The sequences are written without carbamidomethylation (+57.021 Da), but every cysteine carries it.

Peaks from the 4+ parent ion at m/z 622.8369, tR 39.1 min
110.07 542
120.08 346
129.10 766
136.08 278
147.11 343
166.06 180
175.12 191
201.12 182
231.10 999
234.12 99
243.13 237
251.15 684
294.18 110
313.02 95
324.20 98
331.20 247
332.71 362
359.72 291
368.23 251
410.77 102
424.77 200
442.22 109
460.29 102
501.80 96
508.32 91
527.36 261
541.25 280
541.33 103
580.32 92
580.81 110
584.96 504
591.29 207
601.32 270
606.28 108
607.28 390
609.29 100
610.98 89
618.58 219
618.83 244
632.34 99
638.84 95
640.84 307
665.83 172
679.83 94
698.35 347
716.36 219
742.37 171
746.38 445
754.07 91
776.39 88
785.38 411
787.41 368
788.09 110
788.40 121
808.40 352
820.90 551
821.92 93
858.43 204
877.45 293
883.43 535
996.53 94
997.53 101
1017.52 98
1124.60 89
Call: KTALLHALASSDGVQIHNTENIR
Confidence in the match: almost certain, 99%
Molecular formula: C106H178N34O35; Calculated monoisotopic mass: 2487.3194 Da; Observed mass: 2487.318 Da
Peak assignments: 231.10 is internal TE, 251.15 is internal LH, 820.90 is y15 2+, 110.07 is H immonium, 883.43 is y7, 746.38 is y6, 785.38 is y14 2+, 787.41 is y22 3+, 332.71 is b6 2+, 698.35 is y12 2+, 640.84 is y11 2+, 877.45 is y16 2+, 359.72 is b7-NH3 2+, 527.36 is b5, 368.23 is b7 2+, 618.83 is precursor-NH3 4+ M+1, 618.58 is precursor-NH3 4+, 424.77 is b8 2+, 175.12 is y1, 442.22 is y7 2+, 460.29 is b9 2+, 997.53 is y8 M+1, 632.34 is y5, 324.20 is b6-NH3 2+, 996.53 is y8, 1124.60 is y9, 776.39 is y14-H2O 2+

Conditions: Origin (species): Homo sapiens. Dissociation method: HCD.